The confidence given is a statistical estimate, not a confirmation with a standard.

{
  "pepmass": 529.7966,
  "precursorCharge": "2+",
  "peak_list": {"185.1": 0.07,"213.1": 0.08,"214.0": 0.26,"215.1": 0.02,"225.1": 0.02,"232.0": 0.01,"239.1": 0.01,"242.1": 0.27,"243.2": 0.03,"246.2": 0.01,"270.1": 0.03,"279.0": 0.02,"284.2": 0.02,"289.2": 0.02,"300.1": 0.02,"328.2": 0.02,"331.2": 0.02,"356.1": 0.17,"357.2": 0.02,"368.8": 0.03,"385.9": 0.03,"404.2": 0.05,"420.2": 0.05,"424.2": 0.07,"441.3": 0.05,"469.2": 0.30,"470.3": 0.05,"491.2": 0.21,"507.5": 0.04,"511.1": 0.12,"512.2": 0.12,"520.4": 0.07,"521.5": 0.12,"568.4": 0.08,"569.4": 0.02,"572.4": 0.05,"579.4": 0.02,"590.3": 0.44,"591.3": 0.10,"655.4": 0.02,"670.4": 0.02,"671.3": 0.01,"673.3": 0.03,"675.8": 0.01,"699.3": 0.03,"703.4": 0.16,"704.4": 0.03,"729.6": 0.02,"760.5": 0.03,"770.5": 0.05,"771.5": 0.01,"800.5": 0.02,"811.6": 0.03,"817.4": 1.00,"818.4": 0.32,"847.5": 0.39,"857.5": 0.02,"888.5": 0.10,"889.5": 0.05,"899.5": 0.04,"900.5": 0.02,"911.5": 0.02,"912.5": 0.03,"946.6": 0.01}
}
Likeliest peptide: (cam)-LANIVSDAAK
P(correct): 85%
Not ruled out: something unlisted - 15%
Modified residues: carbamidomethylation on the N-terminus; Chemical formula: C45H79N13O16; Calculated monoisotopic mass: 1057.5768 Da; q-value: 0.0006; From protein: Uncharacterized protein (D5086_025804, A0ACC4B060); Residues: 158-167; Stretches of unproven order: none
Ions assigned:
ion	m/z
y3+	289.2
y4+	404.2
y5+	491.2
y6+	590.3
y7+	703.4
y8+	817.4
y9+	888.5
b2+	242.1
b3+	356.1
b4+	469.2
b5+	568.4
b7+	770.5
b9+	912.5
y6-H2O+	572.4
y8-NH3+	800.5
a2+	214.0
a4+	441.3
b3+ isotope	357.2
b4+ isotope	470.3
b5+ isotope	569.4
y6+ isotope	591.3
y7+ isotope	704.4
b7+ isotope	771.5
y8+ isotope	818.4
y9+ isotope	889.5

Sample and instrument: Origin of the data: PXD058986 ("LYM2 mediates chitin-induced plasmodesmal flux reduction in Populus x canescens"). Organism(s): Populus tremula x Populus alba. The sample: strain: INRA 717-1B4; material: leaf; extract: chitin bead affinity pull-down, SDS-PAGE gel slice in-gel tryptic digest. Proteins were subjected to digestion with trypsin. Run on LTQ Orbitrap Velos. Fragment m/z values are accurate only to about 0.5.